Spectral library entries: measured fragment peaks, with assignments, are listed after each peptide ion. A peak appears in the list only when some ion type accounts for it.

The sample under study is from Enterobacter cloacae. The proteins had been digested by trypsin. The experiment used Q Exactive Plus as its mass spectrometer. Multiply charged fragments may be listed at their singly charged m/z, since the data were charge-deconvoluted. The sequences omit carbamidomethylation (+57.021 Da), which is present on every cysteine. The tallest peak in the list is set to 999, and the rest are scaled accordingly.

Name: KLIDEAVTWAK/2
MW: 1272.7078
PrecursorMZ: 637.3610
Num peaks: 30
101.1080 81 a1
129.1027 999 y1-H2O
130.0867 92 y1-NH3
147.1131 175 y1
159.0920 160 imm(W)
218.1505 155 y2
224.1763 57 b2-H2O
225.1600 51 b2-NH3
242.1868 104 b2
288.1352 31 internal TW
316.1153 35 internal DEA
337.2603 68 b3-H2O
355.2710 73 b3
404.2305 152 y3
415.1828 33 internal DEAV
470.2999 63 b4
505.2777 220 y4
604.3491 62 y5
670.3825 41 b6
675.3849 99 y6
769.4486 75 b7
804.4269 145 y7
852.4812 59 b8-H2O
870.4956 104 b8
919.4539 375 y8
1032.5382 617 y9
1056.5679 31 b9
1127.6111 37 b10
1145.6239 310 y10
1273.7196 773 prec
Probability correct: 99%

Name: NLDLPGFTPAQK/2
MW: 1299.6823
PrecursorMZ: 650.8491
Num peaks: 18
101.0716 47 imm(Q)
120.0813 114 imm(F)
129.1027 104 y1-H2O
147.1131 55 y1
200.1398 365 a2
211.1079 90 b2-NH3
228.1348 630 b2
297.1563 51 internal PAQ
326.1342 52 b3-NH3
343.1622 466 b3
403.1971 36 internal PGFT
443.2622 371 y4
544.3101 68 y5
748.4009 89 y7
827.4411 80 y8-H2O
845.4536 999 y8
958.5400 94 y9
1073.5658 154 y10
Probability correct: 99%

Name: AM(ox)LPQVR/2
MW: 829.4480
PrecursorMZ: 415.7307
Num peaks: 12
70.0660 210 imm(P)
72.0816 131 imm(V)
86.0972 999 imm(L/I)
155.0819 162 b2-CH4SO
175.1194 187 y1
219.0803 413 b2
226.1188 48 internal PQ
250.1535 59 y4^2
274.1879 373 y2
482.2728 43 y4-NH3
499.3000 829 y4
612.3842 552 y5
Probability correct: 95%